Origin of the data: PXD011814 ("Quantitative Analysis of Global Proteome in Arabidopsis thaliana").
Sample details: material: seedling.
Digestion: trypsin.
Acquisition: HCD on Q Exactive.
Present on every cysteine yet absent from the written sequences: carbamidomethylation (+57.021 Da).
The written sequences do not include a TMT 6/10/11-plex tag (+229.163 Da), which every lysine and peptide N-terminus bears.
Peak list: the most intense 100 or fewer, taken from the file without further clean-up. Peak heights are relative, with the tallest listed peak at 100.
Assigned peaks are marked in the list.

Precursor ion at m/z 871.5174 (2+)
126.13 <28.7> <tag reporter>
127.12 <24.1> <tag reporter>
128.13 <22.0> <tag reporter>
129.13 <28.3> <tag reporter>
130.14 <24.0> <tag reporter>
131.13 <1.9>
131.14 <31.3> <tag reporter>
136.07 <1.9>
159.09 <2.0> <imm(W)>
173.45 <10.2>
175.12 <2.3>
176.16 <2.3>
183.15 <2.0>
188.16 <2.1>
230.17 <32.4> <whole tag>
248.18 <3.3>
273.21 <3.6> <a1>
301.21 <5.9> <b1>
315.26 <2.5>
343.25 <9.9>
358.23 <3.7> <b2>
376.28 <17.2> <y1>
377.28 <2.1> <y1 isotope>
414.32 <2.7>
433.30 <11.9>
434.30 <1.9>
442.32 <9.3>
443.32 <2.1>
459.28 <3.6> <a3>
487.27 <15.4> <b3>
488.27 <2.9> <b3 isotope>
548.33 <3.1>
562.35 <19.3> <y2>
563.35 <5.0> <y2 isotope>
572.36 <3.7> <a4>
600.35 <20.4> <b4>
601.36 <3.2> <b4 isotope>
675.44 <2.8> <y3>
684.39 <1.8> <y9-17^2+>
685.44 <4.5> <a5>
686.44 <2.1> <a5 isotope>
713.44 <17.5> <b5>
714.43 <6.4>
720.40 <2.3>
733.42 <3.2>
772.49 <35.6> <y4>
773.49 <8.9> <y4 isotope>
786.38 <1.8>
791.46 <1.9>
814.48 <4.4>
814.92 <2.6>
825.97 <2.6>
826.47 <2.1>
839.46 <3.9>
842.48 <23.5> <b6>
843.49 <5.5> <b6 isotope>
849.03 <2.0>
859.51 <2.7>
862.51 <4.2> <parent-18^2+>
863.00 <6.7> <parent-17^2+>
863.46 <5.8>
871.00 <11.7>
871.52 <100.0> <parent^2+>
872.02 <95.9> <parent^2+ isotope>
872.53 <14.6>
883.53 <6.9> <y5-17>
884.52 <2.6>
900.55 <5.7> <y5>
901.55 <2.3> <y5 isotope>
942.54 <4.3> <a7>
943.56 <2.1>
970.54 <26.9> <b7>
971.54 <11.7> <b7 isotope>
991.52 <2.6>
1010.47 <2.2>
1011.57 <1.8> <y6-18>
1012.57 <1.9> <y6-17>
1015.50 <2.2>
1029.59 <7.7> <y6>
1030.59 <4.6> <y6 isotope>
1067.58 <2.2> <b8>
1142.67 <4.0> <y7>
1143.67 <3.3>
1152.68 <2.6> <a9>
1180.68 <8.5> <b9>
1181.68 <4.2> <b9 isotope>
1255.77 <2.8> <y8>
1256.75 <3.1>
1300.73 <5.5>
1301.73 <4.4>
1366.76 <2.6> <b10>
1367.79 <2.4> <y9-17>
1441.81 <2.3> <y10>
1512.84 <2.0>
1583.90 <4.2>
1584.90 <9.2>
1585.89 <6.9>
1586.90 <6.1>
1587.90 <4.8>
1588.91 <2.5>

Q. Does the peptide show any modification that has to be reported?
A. No reportable modification.

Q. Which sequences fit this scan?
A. AGELIEQPIWK - near certain, 99%

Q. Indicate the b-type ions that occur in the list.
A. b1, b2, b3, b4, b5, b6, b7, b8, b9 and b10.